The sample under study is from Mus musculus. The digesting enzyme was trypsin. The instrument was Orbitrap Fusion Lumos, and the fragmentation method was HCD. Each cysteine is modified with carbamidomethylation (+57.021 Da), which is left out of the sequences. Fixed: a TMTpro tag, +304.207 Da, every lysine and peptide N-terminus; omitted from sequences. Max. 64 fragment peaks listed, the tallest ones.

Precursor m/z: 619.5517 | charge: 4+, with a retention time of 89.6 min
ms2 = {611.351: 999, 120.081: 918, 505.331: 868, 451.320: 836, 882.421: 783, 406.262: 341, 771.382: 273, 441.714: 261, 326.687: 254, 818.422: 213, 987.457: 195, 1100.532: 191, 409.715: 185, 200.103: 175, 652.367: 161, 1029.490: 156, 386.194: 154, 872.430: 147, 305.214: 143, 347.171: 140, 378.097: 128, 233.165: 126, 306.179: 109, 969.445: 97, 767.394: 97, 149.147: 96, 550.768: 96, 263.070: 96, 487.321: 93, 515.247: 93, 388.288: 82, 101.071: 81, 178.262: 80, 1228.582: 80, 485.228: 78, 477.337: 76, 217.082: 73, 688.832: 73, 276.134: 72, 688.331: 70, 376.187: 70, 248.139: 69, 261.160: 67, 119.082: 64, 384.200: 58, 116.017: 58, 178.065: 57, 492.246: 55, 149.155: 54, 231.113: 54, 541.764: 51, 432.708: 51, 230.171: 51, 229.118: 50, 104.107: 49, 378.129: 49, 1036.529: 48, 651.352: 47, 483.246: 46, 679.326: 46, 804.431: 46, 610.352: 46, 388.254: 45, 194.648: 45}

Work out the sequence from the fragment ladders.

Precursor record: m/z 619.5517 | charge 4+ | neutral mass 2474.178 Da.

y series, reading in from the C-terminus, initial value water plus a proton (19.018):
y1 451.320: +432.302 = K(+304.21)
y2 611.351: +160.031 = C(+57.02)
y3 771.382: +160.031 = C(+57.02)
y4 872.430: +101.048 = T
y5 987.457: +115.027 = D
Step from the last y ion to MH+: 1487.73 = residues left unassigned

b ions, from the N-terminus, starting at a proton (1.007):
b1 406.262: +405.255 = T with the terminal +304.21
b2 505.331: +99.069 = V
b3 652.367: +147.036 = M(+15.99)
b4 767.394: +115.027 = D
b5 882.421: +115.027 = D
b6 1029.490: +147.069 = F
b7 1100.532: +71.042 = A
b8 1228.582: +128.050 = Q

From b 1228.582, y 987.457 and the neutral mass: 260.15 = a gap (could be F + L/I, in either order)

Partial sequence: TVM(+15.99)DDFAQ<260.15>DTCCK.

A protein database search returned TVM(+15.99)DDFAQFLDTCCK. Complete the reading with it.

- FL: calculated 260.152, observed 260.15
Total: 2474.178 Da calculated, 2474.178 Da from the precursor.

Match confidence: 99%
Annotated peaks:
m/z 451.320: y1
m/z 611.351: y2
m/z 306.179: y2++
m/z 771.382: y3
m/z 386.194: y3++
m/z 872.430: y4
m/z 987.457: y5
m/z 688.331: y8++
m/z 406.262: b1
m/z 505.331: b2
m/z 652.367: b3
m/z 767.394: b4
m/z 882.421: b5
m/z 1029.490: b6
m/z 1100.532: b7
m/z 1228.582: b8
m/z 969.445: y5-H2O
m/z 485.228: y5-H2O++
m/z 541.764: y6-H2O++
m/z 679.326: y8-H2O++
m/z 487.321: b2-H2O
m/z 818.422: b5-CH4SO
m/z 1036.529: b7-CH4SO
m/z 477.337: a2
m/z 200.103: internal-AQ
m/z 217.082: internal-DT
m/z 229.118: internal-LD
m/z 233.165: internal-FL-CO
m/z 248.139: internal-QF-CO
m/z 261.160: internal-FL
m/z 263.070: internal-M(+15.99)D
m/z 276.134: internal-QF
m/z 347.171: internal-FAQ
m/z 376.187: internal-FLD
m/z 378.097: internal-M(+15.99)DD
m/z 378.129: internal-DDF
m/z 101.071: immonium Q
m/z 120.081: immonium F
m/z 305.214: intact tag
m/z 688.832: y8++ isotope